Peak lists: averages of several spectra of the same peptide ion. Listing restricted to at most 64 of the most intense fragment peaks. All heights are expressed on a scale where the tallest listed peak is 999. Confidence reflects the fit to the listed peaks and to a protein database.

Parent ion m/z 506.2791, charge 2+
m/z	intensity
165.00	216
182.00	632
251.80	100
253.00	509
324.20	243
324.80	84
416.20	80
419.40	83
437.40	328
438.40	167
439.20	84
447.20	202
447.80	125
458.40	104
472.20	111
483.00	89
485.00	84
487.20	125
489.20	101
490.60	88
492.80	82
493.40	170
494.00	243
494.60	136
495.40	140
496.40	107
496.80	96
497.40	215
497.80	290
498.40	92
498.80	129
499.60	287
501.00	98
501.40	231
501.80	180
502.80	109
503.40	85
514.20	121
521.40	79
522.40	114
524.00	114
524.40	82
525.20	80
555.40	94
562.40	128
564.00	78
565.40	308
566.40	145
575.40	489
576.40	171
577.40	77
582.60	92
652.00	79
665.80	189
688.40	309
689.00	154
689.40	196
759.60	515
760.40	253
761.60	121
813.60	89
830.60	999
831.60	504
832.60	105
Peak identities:
m/z 182.00: y(1) +Y
m/z 253.00: y(2) +A
m/z 324.20: y(3) +A
m/z 437.40: y(4) +L
m/z 565.40: y(5) +Q
m/z 447.20: b(4)
m/z 575.40: b(5) +Q
m/z 688.40: b(6) +L
m/z 759.60: b(7) +A
m/z 830.60: b(8) +A
m/z 813.60: b(8)-NH3
m/z 497.40: p-H2O++
m/z 566.40: y(5) 13C
m/z 576.40: b(5) 13C
m/z 760.40: b(7) 13C
m/z 831.60: b(8) 13C
Leading candidate: LLGYQLAAY
Probability correct: 99%
Competing matches: nothing close
Modified residues: none | Formula: C49H74N10O13 | Residues the ladder does not order: L1-Y4

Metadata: The sample is from Danio rerio. Fragmentation used: CID. Fragment tolerance: 0.5 m/z.